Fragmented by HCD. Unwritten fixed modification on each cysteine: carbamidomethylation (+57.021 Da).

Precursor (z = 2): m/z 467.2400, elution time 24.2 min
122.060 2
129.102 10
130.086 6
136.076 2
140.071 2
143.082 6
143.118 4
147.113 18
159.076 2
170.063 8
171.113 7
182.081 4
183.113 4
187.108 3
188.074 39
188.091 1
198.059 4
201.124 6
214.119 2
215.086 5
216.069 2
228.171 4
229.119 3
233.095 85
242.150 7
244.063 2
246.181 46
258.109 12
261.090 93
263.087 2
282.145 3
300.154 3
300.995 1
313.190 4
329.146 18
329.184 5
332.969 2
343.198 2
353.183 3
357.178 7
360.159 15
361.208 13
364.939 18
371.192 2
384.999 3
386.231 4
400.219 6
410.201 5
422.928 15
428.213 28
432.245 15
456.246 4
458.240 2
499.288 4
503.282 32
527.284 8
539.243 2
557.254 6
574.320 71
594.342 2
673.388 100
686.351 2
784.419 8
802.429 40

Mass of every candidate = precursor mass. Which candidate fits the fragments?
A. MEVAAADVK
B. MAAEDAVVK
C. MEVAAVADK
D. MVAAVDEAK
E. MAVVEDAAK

Which one? A, MEVAAADVK.

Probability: 0.99
Peak assignments:
129.10  y1-H2O+
130.09  y1-NH3+
143.08  internal-AA
143.12  internal-VA-CO
147.11  y1+
171.11  internal-VA
201.12  internal-EV-CO
214.12  internal-AAA
228.17  y2-H2O+
229.12  internal-EV
233.10  a2+
242.15  internal-VAA
246.18  y2+
258.11  internal-AAD
261.09  b2+
282.15  internal-EVA-H2O
300.15  internal-EVA
313.19  internal-VAAA
329.15  internal-AAAD
343.20  y3-H2O+
357.18  internal-AADV
360.16  b3+
361.21  y3+
371.19  internal-EVAA
432.25  y4+
503.28  y5+
574.32  y6+
673.39  y7+
784.42  y8-H2O+
802.43  y8+